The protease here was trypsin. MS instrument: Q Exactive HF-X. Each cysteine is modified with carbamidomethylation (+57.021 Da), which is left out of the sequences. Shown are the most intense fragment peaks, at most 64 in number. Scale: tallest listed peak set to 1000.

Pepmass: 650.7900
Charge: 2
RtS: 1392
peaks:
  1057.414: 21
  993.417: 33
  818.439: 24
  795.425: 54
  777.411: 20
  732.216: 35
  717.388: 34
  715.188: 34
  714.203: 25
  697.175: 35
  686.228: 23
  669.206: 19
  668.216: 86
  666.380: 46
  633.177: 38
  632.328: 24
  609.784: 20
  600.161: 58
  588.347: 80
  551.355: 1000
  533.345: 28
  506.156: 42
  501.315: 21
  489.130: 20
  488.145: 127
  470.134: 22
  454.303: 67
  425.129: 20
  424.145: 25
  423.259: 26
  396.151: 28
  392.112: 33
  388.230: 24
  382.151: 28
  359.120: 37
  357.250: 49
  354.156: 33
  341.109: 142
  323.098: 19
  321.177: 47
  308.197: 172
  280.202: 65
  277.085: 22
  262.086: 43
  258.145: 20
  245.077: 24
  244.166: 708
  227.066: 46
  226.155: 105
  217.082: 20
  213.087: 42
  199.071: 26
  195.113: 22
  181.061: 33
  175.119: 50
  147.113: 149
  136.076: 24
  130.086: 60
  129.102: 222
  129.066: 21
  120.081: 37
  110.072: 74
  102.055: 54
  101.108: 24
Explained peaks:
147.11  y1 +K
244.17  y2 +P
357.25  y3 +L
454.30  y4 +P
551.36  y5 +P
666.38  y6 +D
795.43  y7 +E
245.08  b2 +ED
359.12  b3 +N
506.16  b4 +M(ox)
1057.41  b9
129.10  y1-H2O
130.09  y1-NH3
226.16  y2-H2O
777.41  y7-H2O
227.07  b2-H2O
341.11  b3-H2O
488.15  b4-H2O
489.13  b4-NH3
686.23  b6-CH4SO
732.22  b6-H2O
993.42  b9-CH4SO
102.06  a1
217.08  a2
195.11  PP internal
213.09  DP internal
262.09  NM(ox) internal
277.09  M(ox)E internal
308.20  PPL internal
392.11  M(ox)ED internal
101.11  K immonium
Shortlist:
1. EDNM(ox)EDPPLPK	confident, 99%
Modified residues: oxidation on M4
Backbone bonds with an ion: 9 of 10
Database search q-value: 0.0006
Precursor neutral mass: 1299.565 Da
Termini: one end was not made by the enzyme